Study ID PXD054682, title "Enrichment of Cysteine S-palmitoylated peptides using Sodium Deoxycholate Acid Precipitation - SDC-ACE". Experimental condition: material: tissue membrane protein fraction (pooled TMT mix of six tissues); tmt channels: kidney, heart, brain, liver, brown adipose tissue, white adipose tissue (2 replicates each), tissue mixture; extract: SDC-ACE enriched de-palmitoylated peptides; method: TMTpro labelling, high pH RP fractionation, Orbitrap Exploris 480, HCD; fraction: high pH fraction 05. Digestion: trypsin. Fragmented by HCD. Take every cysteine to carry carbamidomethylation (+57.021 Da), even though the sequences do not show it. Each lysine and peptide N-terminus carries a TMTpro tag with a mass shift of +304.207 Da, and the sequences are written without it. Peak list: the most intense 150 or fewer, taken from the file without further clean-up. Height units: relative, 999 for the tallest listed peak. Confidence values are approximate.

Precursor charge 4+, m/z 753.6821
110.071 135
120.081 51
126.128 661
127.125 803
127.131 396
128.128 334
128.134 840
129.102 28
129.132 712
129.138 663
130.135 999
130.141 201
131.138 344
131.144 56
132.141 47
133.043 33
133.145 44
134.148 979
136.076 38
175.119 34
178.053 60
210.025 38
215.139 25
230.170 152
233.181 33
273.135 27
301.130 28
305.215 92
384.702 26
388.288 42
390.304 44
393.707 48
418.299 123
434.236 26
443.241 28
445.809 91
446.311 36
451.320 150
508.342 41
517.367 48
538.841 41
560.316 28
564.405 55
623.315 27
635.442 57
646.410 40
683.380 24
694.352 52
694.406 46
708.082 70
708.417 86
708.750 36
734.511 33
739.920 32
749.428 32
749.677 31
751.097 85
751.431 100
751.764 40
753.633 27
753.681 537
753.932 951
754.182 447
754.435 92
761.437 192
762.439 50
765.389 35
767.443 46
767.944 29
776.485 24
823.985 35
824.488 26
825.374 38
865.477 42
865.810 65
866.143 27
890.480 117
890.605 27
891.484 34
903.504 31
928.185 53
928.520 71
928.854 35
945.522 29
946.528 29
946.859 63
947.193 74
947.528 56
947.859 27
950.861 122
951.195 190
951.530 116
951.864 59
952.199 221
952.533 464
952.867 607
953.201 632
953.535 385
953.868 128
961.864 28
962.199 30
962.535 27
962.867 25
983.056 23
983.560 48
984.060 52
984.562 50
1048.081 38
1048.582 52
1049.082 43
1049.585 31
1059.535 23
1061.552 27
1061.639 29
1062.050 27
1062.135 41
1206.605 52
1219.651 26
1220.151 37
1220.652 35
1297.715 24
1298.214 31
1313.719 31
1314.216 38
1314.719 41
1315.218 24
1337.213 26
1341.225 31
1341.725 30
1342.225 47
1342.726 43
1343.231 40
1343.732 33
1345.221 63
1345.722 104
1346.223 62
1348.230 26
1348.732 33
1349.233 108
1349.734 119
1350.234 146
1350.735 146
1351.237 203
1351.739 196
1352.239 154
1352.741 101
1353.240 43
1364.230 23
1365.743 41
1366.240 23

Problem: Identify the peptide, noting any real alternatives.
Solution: IVEDEPNKICEADRVAIK
Match probability: 0.99

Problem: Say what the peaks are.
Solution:
451.32  y1
564.41  y2
635.44  y3
734.51  y4
890.61  y5
445.81  y5²⁺
538.84  y7²⁺
1365.74  y9
683.38  y9²⁺
739.92  y10²⁺
708.08  y13³⁺
751.10  y14³⁺
1297.72  y17²⁺
865.48  y17³⁺
418.30  b1
517.37  b2
646.41  b3
761.44  b4
890.48  b5
767.44  b8²⁺
823.99  b9²⁺
1061.55  b13²⁺
390.30  a1
749.43  precursor-NH3⁴⁺
753.68  precursor⁴⁺
133.04  Imm-C(cam)
305.22  whole tag
126.13  reporter ion
127.13  reporter ion
127.13  reporter ion
128.13  reporter ion
128.13  reporter ion
129.13  reporter ion
129.14  reporter ion
130.14  reporter ion
130.14  reporter ion
131.14  reporter ion
131.14  reporter ion
132.14  reporter ion
133.15  reporter ion
134.15  reporter ion
446.31  y5²⁺ isotope
708.42  y13³⁺ isotope
708.75  y13³⁺ 2nd isotope
749.68  precursor-NH3⁴⁺ isotope
751.43  y14³⁺ isotope
751.76  y14³⁺ 2nd isotope
753.93  precursor⁴⁺ isotope
754.18  precursor⁴⁺ 2nd isotope
754.44  precursor⁴⁺ 3rd isotope
762.44  b4 isotope
767.94  b8²⁺ isotope
824.49  b9²⁺ isotope
865.81  y17³⁺ isotope
866.14  y17³⁺ 2nd isotope
891.48  b5 isotope
1062.05  b13²⁺ isotope
1298.21  y17²⁺ isotope

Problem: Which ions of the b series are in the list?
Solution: b1, b2, b3, b4, b5, b8, b9 and b13.

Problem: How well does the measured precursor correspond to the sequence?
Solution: Compared with the calculated m/z (753.6808), the error amounts to +1.7 ppm.